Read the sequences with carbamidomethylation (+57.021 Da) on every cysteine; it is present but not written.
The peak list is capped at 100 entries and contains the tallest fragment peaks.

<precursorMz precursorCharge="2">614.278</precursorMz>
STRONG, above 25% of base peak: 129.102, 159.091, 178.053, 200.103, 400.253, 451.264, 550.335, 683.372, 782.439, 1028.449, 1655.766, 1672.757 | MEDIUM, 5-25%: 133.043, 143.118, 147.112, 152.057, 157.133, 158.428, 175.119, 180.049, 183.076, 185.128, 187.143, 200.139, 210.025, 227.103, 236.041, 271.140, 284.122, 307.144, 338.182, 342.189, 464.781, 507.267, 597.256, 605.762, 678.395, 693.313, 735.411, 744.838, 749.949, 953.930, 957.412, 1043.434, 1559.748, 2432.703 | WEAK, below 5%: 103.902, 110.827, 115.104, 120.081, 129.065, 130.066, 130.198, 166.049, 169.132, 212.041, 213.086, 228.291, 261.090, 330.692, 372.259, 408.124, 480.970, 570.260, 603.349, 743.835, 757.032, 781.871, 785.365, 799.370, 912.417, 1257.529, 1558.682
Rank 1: AQAGDFMSLCK
Match probability: 0.99
Mods: only the fixed ones
Calculated monoisotopic mass: 1226.5424 Da
Intensity explained: 28%
Protein match: Uroporphyrinogen decarboxylase (hemE, Q8X6X5)
Taxon: Escherichia coli
Observed mass: 1226.541 Da
Order not shown by the fragments: A1-Q2, G4-D5, F6-M7, S8-L9
Fragment assignments:
120.08,immonium F
129.10,y1-H2O
133.04,immonium C(cam)
147.11,y1
183.08,b2-NH3
200.10,b2
271.14,b3
307.14,y2
507.27,y4
605.76,precursor-NH3++
785.37,y6
957.41,y8
1028.45,y9

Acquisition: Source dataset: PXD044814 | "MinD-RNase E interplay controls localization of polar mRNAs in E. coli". Species: Escherichia coli. The sample: strain: chi1488 (minicell-producing); material: minicells (cell poles); extract: anti-GFP pull-down of MS2-GFP-bound RNA, on-bead tryptic digest. Digestion: trypsin. Instrument for these spectra: Q Exactive Plus. Where isotope peaks gave a fragment's charge, it was converted to its singly charged m/z.